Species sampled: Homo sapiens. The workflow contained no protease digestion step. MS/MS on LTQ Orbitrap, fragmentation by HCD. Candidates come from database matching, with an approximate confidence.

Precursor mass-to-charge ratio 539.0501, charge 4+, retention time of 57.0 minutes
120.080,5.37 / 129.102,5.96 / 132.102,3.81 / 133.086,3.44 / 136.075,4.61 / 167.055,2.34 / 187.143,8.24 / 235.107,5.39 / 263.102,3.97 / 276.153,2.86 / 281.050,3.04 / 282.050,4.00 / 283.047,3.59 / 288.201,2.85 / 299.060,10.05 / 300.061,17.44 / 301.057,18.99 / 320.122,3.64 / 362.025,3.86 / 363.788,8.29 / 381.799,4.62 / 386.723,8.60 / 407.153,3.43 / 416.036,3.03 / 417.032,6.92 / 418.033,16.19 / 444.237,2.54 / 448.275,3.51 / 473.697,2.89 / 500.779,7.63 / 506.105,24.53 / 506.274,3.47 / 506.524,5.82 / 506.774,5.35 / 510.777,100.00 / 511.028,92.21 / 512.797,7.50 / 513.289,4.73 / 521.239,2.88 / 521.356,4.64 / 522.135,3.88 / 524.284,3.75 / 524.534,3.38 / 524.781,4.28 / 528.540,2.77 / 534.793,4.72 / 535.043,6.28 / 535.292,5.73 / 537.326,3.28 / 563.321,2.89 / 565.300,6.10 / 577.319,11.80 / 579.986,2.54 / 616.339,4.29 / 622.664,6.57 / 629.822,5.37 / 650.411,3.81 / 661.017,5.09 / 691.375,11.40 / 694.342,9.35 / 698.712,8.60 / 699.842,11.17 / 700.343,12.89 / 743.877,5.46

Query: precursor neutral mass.
Result 2152.171 Da; calc: (m/z − 1.00728) × 4.

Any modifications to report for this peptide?
No, none.

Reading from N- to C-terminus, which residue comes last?
L/I, leucine or isoleucine.

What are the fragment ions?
[(132.102, "y(1)+ +L"), (288.201, "y(2)+ +R"), (616.339, "y(5)+ +AQE"), (386.723, "y(6)++ +R"), (444.237, "y(7)++ +D"), (500.779, "y(8)++ +L"), (565.300, "y(9)++ +E"), (629.822, "y(10)++ +E"), (694.342, "y(11)++ +E"), (743.877, "y(12)++ +V"), (448.275, "b(7)++"), (512.797, "b(8)++ +E"), (577.319, "b(9)++ +E"), (691.375, "b(11)++ +LD"), (513.289, "b(12)+++ +R"), (622.664, "b(15)+++ +AQE"), (537.326, "b(4)-NH3+"), (650.411, "b(5)-NH3+"), (534.793, "parent-NH3++++"), (535.043, "parent-NH3++++ isotope"), (535.292, "parent-NH3++++ 2nd isotope")]

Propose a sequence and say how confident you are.
RRIQLVEEELDRAQERL
How sure: confident, 99%

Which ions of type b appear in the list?
b7, b8, b9, b11, b12 and b15.